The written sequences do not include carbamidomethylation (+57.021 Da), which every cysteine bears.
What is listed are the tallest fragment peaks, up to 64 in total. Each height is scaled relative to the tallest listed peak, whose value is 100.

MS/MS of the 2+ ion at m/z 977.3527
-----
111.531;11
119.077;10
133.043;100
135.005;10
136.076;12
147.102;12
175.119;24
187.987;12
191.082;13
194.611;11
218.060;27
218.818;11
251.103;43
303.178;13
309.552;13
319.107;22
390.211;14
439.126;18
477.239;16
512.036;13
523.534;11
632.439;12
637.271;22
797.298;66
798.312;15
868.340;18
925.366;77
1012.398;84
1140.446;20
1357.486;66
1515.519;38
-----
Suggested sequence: DYCGTGCQSGACCSSQR - secure
Calculated monoisotopic mass: 1952.6870 Da | Error: +2.0 ppm | Explained intensity: 77% | From protein: Lectin (Os04g0173800, Q0JF21) | Location: 57-73 | Precursor neutral mass: 1952.691 Da
Fragment assignments: 133.04 immonium C(cam) | 136.08 immonium Y | 175.12 y1 | 218.06 CG internal | 251.10 a2 | 303.18 y2 | 319.11 CGT internal | 390.21 y3 | 439.13 b3 | 477.24 y4 | 637.27 y5 | 797.30 y6 | 868.34 y7 | 925.37 y8 | 1012.40 y9 | 1140.45 y10 | 1357.49 y12

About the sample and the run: The sample was sourced from Oryza sativa. The study identifies proteins that bind the rice protein MHZ9 by immunoprecipitation and mass spectrometry. Ethylene-treated etiolated seedlings expressing GFP-MHZ9 were to be compared with wild-type seedlings as negative control. Sample details: material: etiolated seedlings; treatment: ethylene; dose: 10 μL/L; time: 8 h ethylene, 2-day-old seedlings; extract: GFP-Trap immunoprecipitation. Protein digestion was performed with trypsin. Mass spectrometer: Q Exactive.